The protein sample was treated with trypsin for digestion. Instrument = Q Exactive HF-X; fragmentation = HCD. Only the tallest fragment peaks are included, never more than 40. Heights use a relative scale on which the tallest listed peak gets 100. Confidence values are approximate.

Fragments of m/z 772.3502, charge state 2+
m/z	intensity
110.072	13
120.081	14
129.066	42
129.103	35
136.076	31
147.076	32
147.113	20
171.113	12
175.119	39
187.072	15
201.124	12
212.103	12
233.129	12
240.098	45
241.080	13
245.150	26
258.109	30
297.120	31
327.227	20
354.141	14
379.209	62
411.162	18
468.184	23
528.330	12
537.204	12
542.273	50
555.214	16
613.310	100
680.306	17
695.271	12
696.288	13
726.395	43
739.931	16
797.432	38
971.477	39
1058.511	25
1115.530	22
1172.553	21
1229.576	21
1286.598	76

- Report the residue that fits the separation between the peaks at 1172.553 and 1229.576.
  Peak-to-peak difference 57.023; matches glycine (G), residue mass 57.021.

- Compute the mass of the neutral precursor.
  The neutral mass is 1542.686 Da, from (m/z − 1.00728) × 2.

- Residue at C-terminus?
  R = arginine.

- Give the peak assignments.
  y1 at 175.119 | y3 at 379.209 | y4 at 542.273 | y5 at 613.310 | y6 at 726.395 | y7 at 797.432 | y8 at 971.477 | y9 at 1058.511 | y10 at 1115.530 | y11 at 1172.553 | y12 at 1229.576 | y13 at 1286.598 | b2 at 258.109 | b2-18 at 240.098 | b2-17 at 241.080 | b3-18 at 297.120 | b4-18 at 354.141 | b5-18 at 411.162 | b6-18 at 468.184 | b7-18 at 555.214 | immonium F at 120.081 | immonium Y at 136.076

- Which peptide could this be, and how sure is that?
  EQGGGGSC(+71.04)AIAYGFR, 0.90

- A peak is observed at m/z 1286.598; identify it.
  The identity of the m/z 1286.598 peak is y13: the last 13 residues (GGGGSCAIAYGFR), charge 1+.

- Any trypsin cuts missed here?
  Count: 0.

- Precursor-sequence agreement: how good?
  theoretical_mz=772.3515; error=-1.7 ppm.

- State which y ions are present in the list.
  y1, y3, y4, y5, y6, y7, y8, y9, y10, y11, y12 and y13.